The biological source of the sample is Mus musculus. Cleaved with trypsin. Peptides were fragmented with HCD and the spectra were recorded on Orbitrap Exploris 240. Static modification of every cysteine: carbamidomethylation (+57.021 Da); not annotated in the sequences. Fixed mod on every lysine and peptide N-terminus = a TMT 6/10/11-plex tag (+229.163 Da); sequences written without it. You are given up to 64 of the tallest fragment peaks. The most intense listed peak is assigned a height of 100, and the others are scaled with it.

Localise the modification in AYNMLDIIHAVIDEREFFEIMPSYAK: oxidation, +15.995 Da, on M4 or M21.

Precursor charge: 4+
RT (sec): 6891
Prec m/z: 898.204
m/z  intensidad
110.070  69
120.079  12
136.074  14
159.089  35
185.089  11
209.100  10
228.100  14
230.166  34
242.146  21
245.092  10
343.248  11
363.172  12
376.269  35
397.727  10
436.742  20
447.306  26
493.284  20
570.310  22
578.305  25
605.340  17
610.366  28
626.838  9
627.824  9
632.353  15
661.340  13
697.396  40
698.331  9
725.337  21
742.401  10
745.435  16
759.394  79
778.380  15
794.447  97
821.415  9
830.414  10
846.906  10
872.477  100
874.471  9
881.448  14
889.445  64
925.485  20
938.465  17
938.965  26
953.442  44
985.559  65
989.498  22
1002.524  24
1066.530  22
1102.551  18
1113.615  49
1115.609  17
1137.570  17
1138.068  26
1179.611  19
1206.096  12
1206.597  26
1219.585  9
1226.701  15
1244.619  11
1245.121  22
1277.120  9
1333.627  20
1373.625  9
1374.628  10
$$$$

Agreement with b4 at 725.337, b6 at 953.442 and b7 at 1066.530 is found for M4 but not for M21. Answer: M4 (AYNM[Oxidation]LDIIHAVIDEREFFEIMPSYAK).

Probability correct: 0.99
Peak identities: 110.070 immonium H | 120.079 immonium F | 136.074 immonium Y | 185.089 internal PS | 209.100 internal HA | 230.166 tag ion | 376.269 y1 | 397.727 y5^2+ | 447.306 y2 | 578.305 b3 | 610.366 y3 | 661.340 b4-CH4SO | 697.396 y4 | 725.337 b4 | 794.447 y5 | 889.445 b6-CH4SO | 925.485 y6 | 938.465 y13^2+ | 938.965 y13^2+ M+1 | 953.442 b6 | 1002.524 b7-CH4SO | 1066.530 b7 | 1115.609 b8-CH4SO | 1137.570 y17^2+ | 1138.068 y17^2+ M+1 | 1179.611 b8 | 1206.096 y18^2+ | 1206.597 y18^2+ M+1